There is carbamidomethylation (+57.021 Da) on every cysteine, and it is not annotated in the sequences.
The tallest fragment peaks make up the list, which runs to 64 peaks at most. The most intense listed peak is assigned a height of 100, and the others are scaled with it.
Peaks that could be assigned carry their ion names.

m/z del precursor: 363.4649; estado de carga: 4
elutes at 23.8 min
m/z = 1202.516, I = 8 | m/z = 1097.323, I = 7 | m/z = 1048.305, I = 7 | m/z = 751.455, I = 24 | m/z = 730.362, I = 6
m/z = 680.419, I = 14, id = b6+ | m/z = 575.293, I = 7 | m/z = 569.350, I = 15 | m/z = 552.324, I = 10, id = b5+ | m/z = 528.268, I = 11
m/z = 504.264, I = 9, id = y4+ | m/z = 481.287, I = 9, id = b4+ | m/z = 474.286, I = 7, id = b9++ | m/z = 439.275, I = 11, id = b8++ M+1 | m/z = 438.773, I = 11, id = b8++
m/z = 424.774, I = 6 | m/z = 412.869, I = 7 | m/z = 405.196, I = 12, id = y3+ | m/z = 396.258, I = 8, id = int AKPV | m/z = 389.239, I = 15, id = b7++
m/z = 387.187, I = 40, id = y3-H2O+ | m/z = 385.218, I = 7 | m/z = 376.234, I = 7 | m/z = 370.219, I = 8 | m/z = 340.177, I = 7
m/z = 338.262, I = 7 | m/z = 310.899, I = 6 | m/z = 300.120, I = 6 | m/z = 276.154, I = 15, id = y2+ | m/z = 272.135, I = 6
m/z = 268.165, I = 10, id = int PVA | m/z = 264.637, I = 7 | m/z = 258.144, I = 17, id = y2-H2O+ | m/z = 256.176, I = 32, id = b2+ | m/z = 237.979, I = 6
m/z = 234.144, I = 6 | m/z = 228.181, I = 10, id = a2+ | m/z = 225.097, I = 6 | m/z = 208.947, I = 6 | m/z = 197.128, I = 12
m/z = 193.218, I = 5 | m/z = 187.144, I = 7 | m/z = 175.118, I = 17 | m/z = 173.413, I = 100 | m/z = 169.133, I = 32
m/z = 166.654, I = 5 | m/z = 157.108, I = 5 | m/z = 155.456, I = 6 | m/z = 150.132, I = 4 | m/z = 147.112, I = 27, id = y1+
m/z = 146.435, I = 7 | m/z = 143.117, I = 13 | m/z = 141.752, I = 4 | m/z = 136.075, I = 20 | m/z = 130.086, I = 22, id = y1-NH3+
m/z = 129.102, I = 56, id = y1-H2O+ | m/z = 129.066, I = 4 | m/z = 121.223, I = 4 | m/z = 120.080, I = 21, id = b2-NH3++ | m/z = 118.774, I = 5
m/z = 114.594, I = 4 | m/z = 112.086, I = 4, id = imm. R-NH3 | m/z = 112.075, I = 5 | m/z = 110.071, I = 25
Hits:
1. RVPQAKPVAVEEK, probability 99%
Modifications: none
Chemical formula: C64H111N19O19
Theoretical neutral mass: 1449.8304 Da
Explained intensity: 44%
Cleavages seen: 10 of 12
Protein's organism: Homo sapiens
Observed mass: 1449.830 Da
Order taken from the database: R1-V2, P3-Q4

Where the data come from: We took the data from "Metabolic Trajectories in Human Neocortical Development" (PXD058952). The sample analysed here came from Homo sapiens. Enzymatic digestion was performed using trypsin. The instrument in this experiment was Orbitrap Fusion; ions were fragmented by HCD.